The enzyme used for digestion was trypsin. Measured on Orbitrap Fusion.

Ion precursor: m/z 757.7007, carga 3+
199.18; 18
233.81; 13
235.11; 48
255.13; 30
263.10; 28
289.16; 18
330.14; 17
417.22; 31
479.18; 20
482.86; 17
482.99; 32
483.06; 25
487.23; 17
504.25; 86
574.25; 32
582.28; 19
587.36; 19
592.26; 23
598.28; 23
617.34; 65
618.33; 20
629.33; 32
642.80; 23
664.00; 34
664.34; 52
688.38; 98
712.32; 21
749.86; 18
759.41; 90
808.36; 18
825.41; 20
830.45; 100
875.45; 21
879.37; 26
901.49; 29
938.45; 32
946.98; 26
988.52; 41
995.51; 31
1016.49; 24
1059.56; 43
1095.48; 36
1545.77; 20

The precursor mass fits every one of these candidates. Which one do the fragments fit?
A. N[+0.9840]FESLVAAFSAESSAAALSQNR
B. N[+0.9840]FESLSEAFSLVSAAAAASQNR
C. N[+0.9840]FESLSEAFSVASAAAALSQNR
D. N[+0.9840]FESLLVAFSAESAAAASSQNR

Answer: C (N[+0.9840]FESLSEAFSVASAAAALSQNR). b and y ions matched in the spectrum: 10 for A, 8 for B, 14 for C and 7 for D.

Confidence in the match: 0.98
Peak labels: 289.16 [y2], 417.22 [y3], 504.25 [y4], 617.34 [y5], 688.38 [y6], 759.41 [y7], 830.45 [y8], 901.49 [y9], 988.52 [y10], 1059.56 [y11], 263.10 [b2], 479.18 [b4], 592.26 [b5], 879.37 [b8], 487.23 [y4-NH3], 574.25 [b5-H2O], 1095.48 [b10-H2O], 235.11 [a2], 330.14 [int(SQN)], 618.33 [y5 M+1]